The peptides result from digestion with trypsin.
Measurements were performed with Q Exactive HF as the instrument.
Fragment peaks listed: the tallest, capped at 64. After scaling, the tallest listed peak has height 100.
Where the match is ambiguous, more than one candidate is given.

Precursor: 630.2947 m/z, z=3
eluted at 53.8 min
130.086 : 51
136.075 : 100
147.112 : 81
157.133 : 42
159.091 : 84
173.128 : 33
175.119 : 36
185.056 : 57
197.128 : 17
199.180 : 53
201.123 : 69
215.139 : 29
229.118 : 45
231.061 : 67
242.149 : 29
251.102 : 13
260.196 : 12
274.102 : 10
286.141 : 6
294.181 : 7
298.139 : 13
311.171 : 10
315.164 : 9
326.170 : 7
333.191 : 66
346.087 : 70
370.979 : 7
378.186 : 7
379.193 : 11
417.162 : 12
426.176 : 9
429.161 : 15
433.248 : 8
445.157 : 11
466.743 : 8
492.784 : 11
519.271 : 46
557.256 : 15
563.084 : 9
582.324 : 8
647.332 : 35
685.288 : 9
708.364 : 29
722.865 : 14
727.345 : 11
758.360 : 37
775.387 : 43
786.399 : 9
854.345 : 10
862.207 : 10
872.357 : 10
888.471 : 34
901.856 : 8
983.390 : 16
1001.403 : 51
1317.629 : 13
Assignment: DDDVKPDSELQQWWK 0.99
Modifications: none | Calculated monoisotopic mass: 1887.8639 Da | Error: -0.9 ppm | Matched intensity: 51% | Backbone bonds with an ion: 10 of 14 | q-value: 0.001 | Residues whose order the peaks leave open: K5-S8
Assignments:
mz,ion
159.091,W immonium
147.112,y1
346.087,b3
231.061,b2
333.191,y2
1001.403,b9
130.086,y1-NH3
519.271,y3
775.387,y5
758.360,y5-NH3
647.332,y4
888.471,y6
242.149,internal LQ
983.390,b9-H2O
429.161,internal PDSE
722.865,y11 2+
417.162,a4
445.157,b4
872.357,b8
854.345,b8-H2O